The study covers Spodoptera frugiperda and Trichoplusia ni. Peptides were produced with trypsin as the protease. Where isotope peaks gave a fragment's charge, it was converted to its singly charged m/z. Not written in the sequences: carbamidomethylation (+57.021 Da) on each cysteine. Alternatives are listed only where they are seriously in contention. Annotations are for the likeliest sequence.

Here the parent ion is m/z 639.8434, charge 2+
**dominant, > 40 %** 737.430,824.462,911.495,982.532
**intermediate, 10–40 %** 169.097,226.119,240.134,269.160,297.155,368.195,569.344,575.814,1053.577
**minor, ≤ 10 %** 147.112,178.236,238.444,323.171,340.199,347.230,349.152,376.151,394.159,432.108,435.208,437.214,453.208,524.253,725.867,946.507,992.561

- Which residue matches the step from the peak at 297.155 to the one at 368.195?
  Gap 71.040: alanine (A), residue mass 71.037.

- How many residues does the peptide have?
  A total of 14 residues.

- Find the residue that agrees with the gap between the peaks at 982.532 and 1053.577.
  The two peaks differ by 71.045; this matches alanine (A), residue mass 71.037.

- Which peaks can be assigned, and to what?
  * 569.344 = y5
* 737.430 = y7
* 824.462 = y8
* 911.495 = y9
* 982.532 = y10
* 1053.577 = y11
* 575.814 = y12^2+
* 226.119 = b3
* 297.155 = b4
* 368.195 = b5
* 437.214 = b6-H2O
* 524.253 = b7-H2O
* 269.160 = a4
* 340.199 = a5
* 169.097 = internal PA
* 240.134 = internal PAA

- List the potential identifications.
  AGPAASSPAPRPLS
ID confidence: high

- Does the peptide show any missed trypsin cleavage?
  No missed sites.

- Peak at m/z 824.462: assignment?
  The signal at m/z 824.462 corresponds to y8, namely the last 8 residues (SPAPRPLS), charge 1+.

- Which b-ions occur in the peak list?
  b3, b4 and b5.